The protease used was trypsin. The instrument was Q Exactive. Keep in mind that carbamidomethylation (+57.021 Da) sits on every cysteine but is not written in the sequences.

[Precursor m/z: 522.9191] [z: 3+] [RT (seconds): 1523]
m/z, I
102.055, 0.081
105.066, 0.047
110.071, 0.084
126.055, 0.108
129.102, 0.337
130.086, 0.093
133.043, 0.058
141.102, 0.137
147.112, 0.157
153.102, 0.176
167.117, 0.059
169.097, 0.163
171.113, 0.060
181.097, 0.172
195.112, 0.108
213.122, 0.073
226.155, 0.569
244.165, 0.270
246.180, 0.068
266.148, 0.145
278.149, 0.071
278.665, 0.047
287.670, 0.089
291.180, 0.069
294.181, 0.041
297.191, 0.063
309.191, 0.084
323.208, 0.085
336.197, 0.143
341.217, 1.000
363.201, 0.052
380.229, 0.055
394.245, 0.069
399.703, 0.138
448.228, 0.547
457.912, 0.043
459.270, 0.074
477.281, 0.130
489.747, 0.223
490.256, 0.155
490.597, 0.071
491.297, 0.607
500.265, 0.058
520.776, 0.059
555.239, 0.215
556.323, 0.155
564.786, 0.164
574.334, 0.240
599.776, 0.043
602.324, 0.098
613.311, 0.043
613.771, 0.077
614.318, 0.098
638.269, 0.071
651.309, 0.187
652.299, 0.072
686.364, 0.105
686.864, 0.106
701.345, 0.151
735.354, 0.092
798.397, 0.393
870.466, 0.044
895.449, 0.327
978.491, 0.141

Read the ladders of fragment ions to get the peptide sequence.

The precursor is at m/z 522.9191, its charge is 3+, and its neutral mass is 1565.735 Da.

y-ion series, C-terminus onward, starting at 19.018 (water plus a proton):
y1 147.112: +128.094 = K
y2 244.165: +97.053 = P
y3 341.217: +97.052 = P
y ion 614.318: +273.101 = tentatively C(+57.02) + L/I, or S + W, order unknown
y ion 701.345: +87.027 = S
y ion 798.397: +97.052 = P
y ion 895.449: +97.052 = P
MH+ - last y ion: 671.29 = a stretch that the mass alone does not identify

We read the b series from the N-terminus, starting from a proton (1.007):
b2 195.112: +194.105 = a gap consistent with P + P
b3 266.148: +71.036 = A
b4 363.201: +97.053 = P
b5 491.297: +128.096 = K

b 491.297 plus y 895.449 differs from the neutral mass plus two protons by 181.00 = T(+79.97)

Putting the steps together: {194.105}APKT(ph)PPS{273.101}PPK. This is not a full sequence.

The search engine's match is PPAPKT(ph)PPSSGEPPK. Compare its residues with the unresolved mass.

The gap of 194.105 is PP, calculated 194.106.
The gap of 273.101 is SGE, calculated 273.096.
Whole peptide: calculated 1565.749 Da, measured 1565.735.

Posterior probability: 0.90
Peak labels: 102.055 = imm. E, 129.102 = y1-H2O, 130.086 = y1-NH3, 141.102 = internal PA-CO, 147.112 = y1, 167.117 = a2, 169.097 = internal PA, 171.113 = y3++, 195.112 = b2, 226.155 = y2-H2O, 244.165 = y2, 266.148 = b3, 287.670 = b6-H3PO4++, 297.191 = internal APK, 323.208 = y3-H2O, 336.197 = b7-H3PO4++, 341.217 = y3, 363.201 = b4, 394.245 = internal PAPK, 399.703 = y8++, 448.228 = y9++, 489.747 = y10-H3PO4++, 491.297 = b5, 500.265 = b11-H3PO4++, 555.239 = internal PPSSGE, 564.786 = b12-H3PO4++, 574.334 = b6-H3PO4, 602.324 = y12-H3PO4++, 613.311 = b13-H3PO4++, 613.771 = b12++, 614.318 = y6, 651.309 = y12++, 686.364 = y14-H3PO4++, 686.864 = y14-H3PO4++ isotope, 701.345 = y7, 735.354 = y14++, 798.397 = y8, 895.449 = y9, 978.491 = y10-H3PO4